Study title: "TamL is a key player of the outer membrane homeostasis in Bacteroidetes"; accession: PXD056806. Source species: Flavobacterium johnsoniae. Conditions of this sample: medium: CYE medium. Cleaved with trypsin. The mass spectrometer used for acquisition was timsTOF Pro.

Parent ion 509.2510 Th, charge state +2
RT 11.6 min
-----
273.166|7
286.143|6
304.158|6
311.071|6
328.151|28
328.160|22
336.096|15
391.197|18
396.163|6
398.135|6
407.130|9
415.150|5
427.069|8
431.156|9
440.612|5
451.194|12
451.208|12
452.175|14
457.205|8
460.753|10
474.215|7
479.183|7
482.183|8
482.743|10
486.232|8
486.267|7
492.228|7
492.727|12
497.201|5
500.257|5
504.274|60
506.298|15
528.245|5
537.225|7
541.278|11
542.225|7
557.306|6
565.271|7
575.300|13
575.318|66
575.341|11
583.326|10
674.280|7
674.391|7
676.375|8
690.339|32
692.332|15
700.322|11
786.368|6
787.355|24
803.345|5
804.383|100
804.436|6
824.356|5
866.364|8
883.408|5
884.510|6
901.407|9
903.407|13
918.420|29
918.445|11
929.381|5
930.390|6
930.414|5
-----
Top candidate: VNNDALSER
Chance of being right: 99%
Alternatives: -
Mods: none | Precursor error: -1.2 ppm | Intensity explained: 49% | Backbone bonds with an ion: 7 of 8 | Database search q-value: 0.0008 | From protein: Phosphate acetyltransferase (SAMN05444388_10446, A0A1M5M4L0) | Protein's organism: Flavobacterium johnsoniae | Measured neutral mass: 1016.487 Da
Interpreted peaks: 304.158 = y2, 391.197 = y3, 504.274 = y4, 575.318 = y5, 690.339 = y6, 804.383 = y7, 918.420 = y8, 328.160 = b3, 486.267 = y4-H2O, 557.306 = y5-H2O, 786.368 = y7-H2O, 787.355 = y7-NH3, 901.407 = y8-NH3, 451.208 = y8-NH3 2+, 497.201 = b5-NH3